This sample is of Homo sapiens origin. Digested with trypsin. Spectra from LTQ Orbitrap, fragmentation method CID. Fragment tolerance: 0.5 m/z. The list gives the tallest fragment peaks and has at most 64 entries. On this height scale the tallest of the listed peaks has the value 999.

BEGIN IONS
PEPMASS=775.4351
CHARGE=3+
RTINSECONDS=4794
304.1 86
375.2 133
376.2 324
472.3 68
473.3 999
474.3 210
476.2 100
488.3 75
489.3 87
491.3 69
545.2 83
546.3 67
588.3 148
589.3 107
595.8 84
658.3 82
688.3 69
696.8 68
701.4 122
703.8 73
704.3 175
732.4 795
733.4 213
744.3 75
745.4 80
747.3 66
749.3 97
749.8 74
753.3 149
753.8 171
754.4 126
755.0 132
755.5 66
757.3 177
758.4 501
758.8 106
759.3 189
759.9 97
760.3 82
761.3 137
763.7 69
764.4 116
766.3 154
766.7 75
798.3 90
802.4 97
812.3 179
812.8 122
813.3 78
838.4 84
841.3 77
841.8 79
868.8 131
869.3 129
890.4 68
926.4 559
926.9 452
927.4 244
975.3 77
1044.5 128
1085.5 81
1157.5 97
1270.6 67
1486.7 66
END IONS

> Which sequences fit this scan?
[+229.1629]-SLDLSGLELLSEHLDPK[+229.1629] (prob. 90%)

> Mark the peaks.
376.2 is y1 | 473.3 is y2 | 474.3 is y2 isotope | 545.2 is b3 | 588.3 is y3 | 658.3 is b4 | 701.4 is y4 | 745.4 is b5 | 802.4 is b6 | 812.3 is b13 2+ | 838.4 is y5 | 868.8 is b14 2+ | 890.4 is y14 2+ | 926.4 is b15 2+ | 975.3 is b16 2+ | 1044.5 is b8 | 1157.5 is b9 | 1270.6 is b10 | 1486.7 is b12

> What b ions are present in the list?
b3, b4, b5, b6, b8, b9, b10, b12, b13, b14, b15 and b16.

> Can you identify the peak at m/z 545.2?
That's b3 at m/z 545.2, in other words the first 3 residues (SLD), charge 1+.